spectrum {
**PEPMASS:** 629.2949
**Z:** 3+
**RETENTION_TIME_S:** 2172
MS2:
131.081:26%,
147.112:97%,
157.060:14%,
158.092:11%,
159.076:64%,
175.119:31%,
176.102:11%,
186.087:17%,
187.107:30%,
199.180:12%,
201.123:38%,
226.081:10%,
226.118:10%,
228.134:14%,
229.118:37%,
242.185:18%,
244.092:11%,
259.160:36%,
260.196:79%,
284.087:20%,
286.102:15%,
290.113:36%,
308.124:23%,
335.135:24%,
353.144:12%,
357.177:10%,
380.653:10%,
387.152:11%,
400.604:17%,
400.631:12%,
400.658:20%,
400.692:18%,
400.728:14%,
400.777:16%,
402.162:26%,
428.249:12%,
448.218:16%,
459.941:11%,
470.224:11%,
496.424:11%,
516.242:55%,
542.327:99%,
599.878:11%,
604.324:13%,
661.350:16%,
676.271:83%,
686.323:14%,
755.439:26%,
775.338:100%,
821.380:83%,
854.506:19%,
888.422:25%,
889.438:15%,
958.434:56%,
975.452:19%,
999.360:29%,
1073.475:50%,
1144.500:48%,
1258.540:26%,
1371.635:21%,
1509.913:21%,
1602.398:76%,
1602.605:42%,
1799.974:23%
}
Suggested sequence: TGQDLLNAN[+0.9840]HC[+57.0215]NSAEIK [95%]
Chemical formula: C76H124N24O30S
Precursor mass error: -0.4 ppm
Explained intensity: 34%
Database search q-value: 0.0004
From protein: Spectrin alpha chain (A0A5K4F8H0)
Taxon: Schistosoma mansoni
Neutral mass: 1884.863 Da
Order taken from the database: T1-G2, Q3-D4, N12-E15
Labelled peaks:
ion	m/z
y1	147.112
y7	821.380
y2	260.196
b2	159.076
y8	958.434
y9	1073.475
y10	1144.500
b4	402.162
a2	131.081
y11	1258.540
y12	1371.635
y2-H2O	242.185
y6	661.350
y12++	686.323
internal-QDL	357.177

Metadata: Sample species: Schistosoma mansoni. Sample details: material: esophageal fragment of adult worm; time: adult, 45 days after mouse infection. Protein digestion was performed with trypsin. Spectra were acquired on Q Exactive HF.